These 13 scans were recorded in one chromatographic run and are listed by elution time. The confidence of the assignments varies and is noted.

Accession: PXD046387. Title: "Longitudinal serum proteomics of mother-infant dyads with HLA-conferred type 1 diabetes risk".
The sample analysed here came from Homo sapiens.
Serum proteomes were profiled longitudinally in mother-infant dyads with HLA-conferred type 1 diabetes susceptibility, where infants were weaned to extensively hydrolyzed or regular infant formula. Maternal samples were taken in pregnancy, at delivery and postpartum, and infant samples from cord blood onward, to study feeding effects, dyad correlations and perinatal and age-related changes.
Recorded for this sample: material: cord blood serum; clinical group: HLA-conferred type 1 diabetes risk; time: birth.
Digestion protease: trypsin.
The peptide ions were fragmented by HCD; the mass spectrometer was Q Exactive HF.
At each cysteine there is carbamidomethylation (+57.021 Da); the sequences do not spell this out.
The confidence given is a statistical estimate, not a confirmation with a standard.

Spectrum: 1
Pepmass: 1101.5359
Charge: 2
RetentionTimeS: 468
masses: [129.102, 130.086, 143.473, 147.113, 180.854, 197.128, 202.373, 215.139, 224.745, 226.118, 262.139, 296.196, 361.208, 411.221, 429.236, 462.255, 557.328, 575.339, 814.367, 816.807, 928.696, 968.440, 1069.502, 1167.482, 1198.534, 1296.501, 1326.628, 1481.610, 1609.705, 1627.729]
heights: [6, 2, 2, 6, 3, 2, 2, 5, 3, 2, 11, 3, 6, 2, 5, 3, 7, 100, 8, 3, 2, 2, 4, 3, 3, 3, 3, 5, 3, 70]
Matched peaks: y1 147.11, y2 262.14, b2 215.14, y1-H2O 129.10, y1-NH3 130.09, b2-H2O 197.13
What it could be:
1. TLSGEM[+15.9949]DVWYNLEKRTDK via the M+1 peak [0.30]

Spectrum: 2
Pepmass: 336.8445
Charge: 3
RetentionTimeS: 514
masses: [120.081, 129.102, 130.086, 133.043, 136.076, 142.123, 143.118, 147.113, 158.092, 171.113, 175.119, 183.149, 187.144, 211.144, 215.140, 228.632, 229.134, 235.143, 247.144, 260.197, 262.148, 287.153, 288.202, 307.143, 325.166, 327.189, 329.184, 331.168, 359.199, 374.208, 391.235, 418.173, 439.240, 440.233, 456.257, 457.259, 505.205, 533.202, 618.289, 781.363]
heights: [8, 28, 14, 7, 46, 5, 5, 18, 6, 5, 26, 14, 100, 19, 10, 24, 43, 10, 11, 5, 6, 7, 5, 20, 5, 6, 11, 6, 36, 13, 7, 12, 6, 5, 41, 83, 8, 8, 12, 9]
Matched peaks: y1 147.11, y2 307.14, y3 418.17, y4 505.21, y5 618.29, y6 781.36, b3 391.24, y1-H2O 129.10, y1-NH3 130.09, b2-NH3 211.14, b3-NH3 374.21, p-NH3+++ 331.17, imm. C(cam) 133.04, imm. Y 136.08
What it could be:
1. KVYLSE[-18.0106]CK [0.55]
2. KVYLS[-18.0106]ECK [0.35]
The site of the modification is ambiguous.

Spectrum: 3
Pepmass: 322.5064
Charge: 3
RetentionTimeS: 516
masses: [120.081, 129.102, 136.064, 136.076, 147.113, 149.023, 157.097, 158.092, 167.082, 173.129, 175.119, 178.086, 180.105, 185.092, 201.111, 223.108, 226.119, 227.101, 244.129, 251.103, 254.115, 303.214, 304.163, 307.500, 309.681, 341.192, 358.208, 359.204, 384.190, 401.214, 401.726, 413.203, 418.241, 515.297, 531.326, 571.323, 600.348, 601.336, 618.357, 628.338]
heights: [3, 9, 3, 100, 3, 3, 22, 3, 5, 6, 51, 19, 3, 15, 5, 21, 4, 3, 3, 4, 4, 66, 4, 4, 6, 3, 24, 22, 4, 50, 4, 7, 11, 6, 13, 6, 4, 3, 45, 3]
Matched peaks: y1 175.12, y3 418.24, y4 531.33, y5 618.36, y5++ 309.68, y6++ 358.21, y7++ 401.73, b2 251.10, y1-NH3 158.09, y3-NH3 401.21, y3-NH3++ 201.11, y5-H2O 600.35, y5-NH3 601.34, a2 223.11, internal SP-CO 157.10, internal SP-H2O 167.08, internal SP 185.09, internal KS[+27.9949]-H2O 226.12, internal KS[+27.9949] 244.13, imm. Y 136.08
What it could be:
1. YSPSLKS[+27.9949]R [0.85]
Modifications: formylation on S7; Error: -0.4 ppm; Explained intensity: 69%; Stretches of unproven order: K6-S7

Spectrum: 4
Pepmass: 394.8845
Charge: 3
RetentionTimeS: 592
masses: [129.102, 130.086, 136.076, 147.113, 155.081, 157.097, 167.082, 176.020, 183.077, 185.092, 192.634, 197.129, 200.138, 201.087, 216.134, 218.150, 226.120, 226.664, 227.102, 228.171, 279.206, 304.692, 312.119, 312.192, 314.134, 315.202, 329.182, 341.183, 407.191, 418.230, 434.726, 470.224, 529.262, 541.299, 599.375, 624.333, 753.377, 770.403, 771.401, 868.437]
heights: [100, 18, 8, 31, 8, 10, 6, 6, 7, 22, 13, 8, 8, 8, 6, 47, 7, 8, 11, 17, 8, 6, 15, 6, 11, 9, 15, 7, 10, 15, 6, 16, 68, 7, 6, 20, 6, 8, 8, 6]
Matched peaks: y1 147.11, y2 218.15, y4 418.23, y5 529.26, y8 868.44, y8++ 434.73, b2 228.17, b3 315.20, b5 541.30, y1-H2O 129.10, y1-NH3 130.09, y2-H2O 200.14, y3-H2O 329.18, y6-H2O 624.33, y7-H2O 753.38, internal Q[-17.0265]A-CO 155.08, internal SP-CO 157.10, internal SP-H2O 167.08, internal Q[-17.0265]A 183.08, internal SP 185.09, internal AE 201.09, internal KS 216.13, internal PE 227.10, internal Q[-17.0265]AE 312.12, internal SPE 314.13
What it could be:
1. VKSPELQ[-17.0265]AEAK [0.75]

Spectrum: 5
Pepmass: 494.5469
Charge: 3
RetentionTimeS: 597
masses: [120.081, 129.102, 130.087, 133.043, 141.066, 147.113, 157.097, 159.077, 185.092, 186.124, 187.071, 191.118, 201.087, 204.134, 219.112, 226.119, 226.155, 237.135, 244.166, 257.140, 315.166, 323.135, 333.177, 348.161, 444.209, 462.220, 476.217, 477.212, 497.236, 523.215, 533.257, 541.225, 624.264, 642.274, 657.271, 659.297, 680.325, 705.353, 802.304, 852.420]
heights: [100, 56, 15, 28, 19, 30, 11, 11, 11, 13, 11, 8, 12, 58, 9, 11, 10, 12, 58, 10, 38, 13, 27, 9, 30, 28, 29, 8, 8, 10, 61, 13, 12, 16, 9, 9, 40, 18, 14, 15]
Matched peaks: y1 147.11, y2 204.13, y3 333.18, y4 462.22, y5 533.26, y6 680.33, b2 187.07, b5 541.23, b6 642.27, b7 802.30, y1-H2O 129.10, y1-NH3 130.09, y2-H2O 186.12, y3-H2O 315.17, y4-H2O 444.21, b5-H2O 523.22, b6-H2O 624.26, a2 159.08, internal FA-CO 191.12, internal AE 201.09, internal FA 219.11, internal D[-18.0106]K 226.12, imm. F 120.08, imm. C(cam) 133.04
What it could be:
1. ADD[-18.0106]KETCFAEEGK [0.55]
2. ADDKE[-18.0106]TCFAEEGK [0.25]
3. AD[-18.0106]DKETCFAEEGK [0.05]
The site of the modification is ambiguous.

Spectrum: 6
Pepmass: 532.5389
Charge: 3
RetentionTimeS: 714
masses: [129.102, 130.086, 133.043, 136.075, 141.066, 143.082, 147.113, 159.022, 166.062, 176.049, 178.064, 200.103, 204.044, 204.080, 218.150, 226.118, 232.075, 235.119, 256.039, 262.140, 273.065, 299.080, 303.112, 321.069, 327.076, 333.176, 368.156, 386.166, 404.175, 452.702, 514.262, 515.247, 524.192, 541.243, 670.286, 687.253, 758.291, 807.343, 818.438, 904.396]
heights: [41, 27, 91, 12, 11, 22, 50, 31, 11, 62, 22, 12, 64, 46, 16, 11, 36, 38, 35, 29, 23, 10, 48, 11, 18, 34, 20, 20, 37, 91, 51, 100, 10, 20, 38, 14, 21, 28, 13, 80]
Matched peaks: y1 147.11, y2 218.15, y4 541.24, y5 670.29, y6 807.34, y6++ 404.18, y7 904.40, y7++ 452.70, b1 204.04, y1-H2O 129.10, y1-NH3 130.09, a1 176.05, internal CAA 303.11, internal PHEC 524.19, internal PHECY 687.25, internal PHECYA 758.29, imm. C(cam) 133.04, imm. Y 136.08
What it could be:
1. [+43.0058]-CCAAADPHECYAK [0.80]

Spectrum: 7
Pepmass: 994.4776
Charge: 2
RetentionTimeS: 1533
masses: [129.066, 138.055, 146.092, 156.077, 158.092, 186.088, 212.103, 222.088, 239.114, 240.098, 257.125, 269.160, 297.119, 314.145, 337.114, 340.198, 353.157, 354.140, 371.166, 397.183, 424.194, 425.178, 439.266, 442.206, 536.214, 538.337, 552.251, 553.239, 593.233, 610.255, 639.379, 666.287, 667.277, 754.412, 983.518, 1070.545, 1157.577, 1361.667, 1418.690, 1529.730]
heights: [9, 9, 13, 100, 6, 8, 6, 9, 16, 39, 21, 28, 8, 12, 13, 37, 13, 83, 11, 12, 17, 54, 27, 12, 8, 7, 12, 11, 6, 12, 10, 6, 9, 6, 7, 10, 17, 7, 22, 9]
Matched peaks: y1 156.08, y2 269.16, y3 340.20, y4 439.27, y5 538.34, y6 639.38, y7 754.41, y9 983.52, y10 1070.55, y11 1157.58, y13 1361.67, y14 1418.69, b2 257.13, b3 371.17, b4 442.21, y15-NH3 1529.73, b2-H2O 239.11, b2-NH3 240.10, b3-H2O 353.16, b3-NH3 354.14, b4-H2O 424.19, b4-NH3 425.18, b5-H2O 552.25, b5-NH3 553.24, b6-NH3 610.26, b7-H2O 666.29, b7-NH3 667.28, internal NA-CO 158.09, internal NA 186.09, internal QNA 314.15
What it could be:
1. QQNAQGGFSSTQDTVVALH [0.99]
Modifications: none; Error: +0.6 ppm; Explained intensity: 87%; Stretches of unproven order: G7-F8, T11-Q12

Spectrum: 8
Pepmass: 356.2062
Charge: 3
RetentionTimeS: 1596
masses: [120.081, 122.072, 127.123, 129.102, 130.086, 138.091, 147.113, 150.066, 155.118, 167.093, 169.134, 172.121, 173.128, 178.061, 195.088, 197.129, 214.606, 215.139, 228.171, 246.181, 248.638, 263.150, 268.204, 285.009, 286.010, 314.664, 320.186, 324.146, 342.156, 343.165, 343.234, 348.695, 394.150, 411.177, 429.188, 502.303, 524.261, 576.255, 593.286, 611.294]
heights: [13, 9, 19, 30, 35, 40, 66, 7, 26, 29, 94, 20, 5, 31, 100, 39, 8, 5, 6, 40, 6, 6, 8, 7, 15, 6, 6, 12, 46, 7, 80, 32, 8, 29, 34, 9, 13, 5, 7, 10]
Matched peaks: y1 147.11, y2 246.18, y3 343.23, y3++ 172.12, b2 195.09, b3 342.16, b4 429.19, b6 611.29, y1-H2O 129.10, y1-NH3 130.09, y2-H2O 228.17, b3-H2O 324.15, b4-H2O 411.18, b5-H2O 524.26, b6-H2O 593.29, a2 167.09, internal PV-CO 169.13, internal PV 197.13, imm. F 120.08
What it could be:
1. GHFSIS[-18.0106]IPVK [0.75]
2. GHFS[-18.0106]ISIPVK [0.10]
The site of the modification is ambiguous.

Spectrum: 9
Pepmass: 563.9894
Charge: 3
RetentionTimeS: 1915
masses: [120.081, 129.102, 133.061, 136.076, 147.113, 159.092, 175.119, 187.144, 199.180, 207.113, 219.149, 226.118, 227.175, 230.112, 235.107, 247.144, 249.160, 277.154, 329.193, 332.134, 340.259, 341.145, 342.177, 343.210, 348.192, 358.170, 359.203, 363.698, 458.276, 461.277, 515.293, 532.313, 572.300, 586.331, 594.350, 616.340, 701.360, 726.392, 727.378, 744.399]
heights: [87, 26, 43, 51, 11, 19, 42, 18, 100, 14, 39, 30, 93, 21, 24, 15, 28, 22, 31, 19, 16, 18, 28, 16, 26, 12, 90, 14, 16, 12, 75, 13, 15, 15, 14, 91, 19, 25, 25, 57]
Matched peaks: none
What it could be: unidentified

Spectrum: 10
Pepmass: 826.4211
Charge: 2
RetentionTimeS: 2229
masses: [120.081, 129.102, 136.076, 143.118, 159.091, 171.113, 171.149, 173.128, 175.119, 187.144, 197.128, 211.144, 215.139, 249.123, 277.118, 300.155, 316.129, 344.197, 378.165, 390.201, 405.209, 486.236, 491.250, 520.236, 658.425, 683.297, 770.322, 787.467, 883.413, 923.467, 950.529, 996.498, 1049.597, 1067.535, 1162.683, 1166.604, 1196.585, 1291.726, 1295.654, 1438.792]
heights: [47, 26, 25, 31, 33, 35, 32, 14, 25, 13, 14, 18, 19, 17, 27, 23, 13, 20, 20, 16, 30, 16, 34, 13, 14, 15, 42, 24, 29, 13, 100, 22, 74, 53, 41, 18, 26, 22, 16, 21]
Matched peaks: none
What it could be: not identified

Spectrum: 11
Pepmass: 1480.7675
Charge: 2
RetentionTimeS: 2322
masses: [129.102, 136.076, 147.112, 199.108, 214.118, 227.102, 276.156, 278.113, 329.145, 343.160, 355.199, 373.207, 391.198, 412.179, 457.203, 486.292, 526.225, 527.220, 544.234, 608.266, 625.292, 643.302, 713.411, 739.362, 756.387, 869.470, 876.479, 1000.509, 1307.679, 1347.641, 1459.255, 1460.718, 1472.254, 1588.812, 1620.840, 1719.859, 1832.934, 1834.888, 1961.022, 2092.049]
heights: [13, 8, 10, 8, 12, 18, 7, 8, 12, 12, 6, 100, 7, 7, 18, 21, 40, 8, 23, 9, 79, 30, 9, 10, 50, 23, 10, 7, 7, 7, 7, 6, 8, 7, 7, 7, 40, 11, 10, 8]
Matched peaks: y1 147.11, y2 276.16, y3 373.21, y4 486.29, y6 713.41, y7 876.48, y12 1307.68, y15 1620.84, y17 1832.93, y18 1961.02, y19 2092.05, b2 214.12, b3 329.15, b4 457.20, b5 544.23, b6 643.30, b7 756.39, b8 869.47, b9 1000.51, y1-H2O 129.10, y3-H2O 355.20, b5-H2O 526.23, b6-H2O 625.29, b7-NH3 739.36, p-NH3++ 1472.25, internal PE-CO 199.11, internal PE 227.10, internal YN 278.11, internal VDQ 343.16, internal YNL 391.20, imm. Y 136.08
What it could be:
1. [+43.0058]-AVDQSVLLMKPDAELSASSVYNLLPEK [0.90]
Modifications: carbamylation on the N-terminus; Error: -0.3 ppm; Explained intensity: 90%; Stretches of unproven order: A1-V2, P11-D12, A13-L15, S16-V20, N22-L23

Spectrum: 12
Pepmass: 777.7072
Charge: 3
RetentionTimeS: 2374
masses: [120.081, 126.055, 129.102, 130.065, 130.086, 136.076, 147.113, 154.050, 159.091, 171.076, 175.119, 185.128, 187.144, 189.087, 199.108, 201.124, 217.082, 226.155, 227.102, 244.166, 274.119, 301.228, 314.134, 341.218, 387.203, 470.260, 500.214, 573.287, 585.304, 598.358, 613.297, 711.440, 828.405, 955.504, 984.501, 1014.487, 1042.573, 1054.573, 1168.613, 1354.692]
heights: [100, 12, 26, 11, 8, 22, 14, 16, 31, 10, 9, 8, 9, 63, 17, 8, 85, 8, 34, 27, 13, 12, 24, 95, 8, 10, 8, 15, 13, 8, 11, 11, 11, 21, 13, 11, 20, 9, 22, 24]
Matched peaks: none
What it could be: no peptide assigned

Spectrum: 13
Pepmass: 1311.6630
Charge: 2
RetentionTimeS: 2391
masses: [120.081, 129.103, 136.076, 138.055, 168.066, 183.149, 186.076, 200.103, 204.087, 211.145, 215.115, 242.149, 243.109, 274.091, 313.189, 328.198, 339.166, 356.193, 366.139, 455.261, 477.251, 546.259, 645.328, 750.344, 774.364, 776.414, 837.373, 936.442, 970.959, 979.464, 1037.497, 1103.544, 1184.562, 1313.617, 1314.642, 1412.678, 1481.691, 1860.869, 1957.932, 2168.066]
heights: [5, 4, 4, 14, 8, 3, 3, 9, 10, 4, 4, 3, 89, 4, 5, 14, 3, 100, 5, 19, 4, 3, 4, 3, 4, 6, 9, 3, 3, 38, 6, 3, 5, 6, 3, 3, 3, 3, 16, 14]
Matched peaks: y4 477.25, y7 750.34, y8 837.37, y9 936.44, y10 1037.50, y11 1184.56, y12 1313.62, y13 1412.68, y17 1860.87, y18 1957.93, y18++ 979.46, y20 2168.07, b2 243.11, b3 356.19, b4 455.26, y1-H2O 129.10, y18-NH3++ 970.96, b3-NH3 339.17, a2 215.12, a3 328.20, internal PL-CO 183.15, internal PL 211.15, internal QL 242.15, internal PPSTY 546.26, internal PPSTYV 645.33, imm. F 120.08, imm. Y 136.08
What it could be:
1. [+43.0058]-AQLVPLPPSTYVEFTVSGTDCVAK [0.85]
Modifications: carbamylation on the N-terminus; Error: +2.6 ppm; Explained intensity: 83%; Stretches of unproven order: A1-Q2, P5-L6, P8-Y11, G18-D20, C21-K24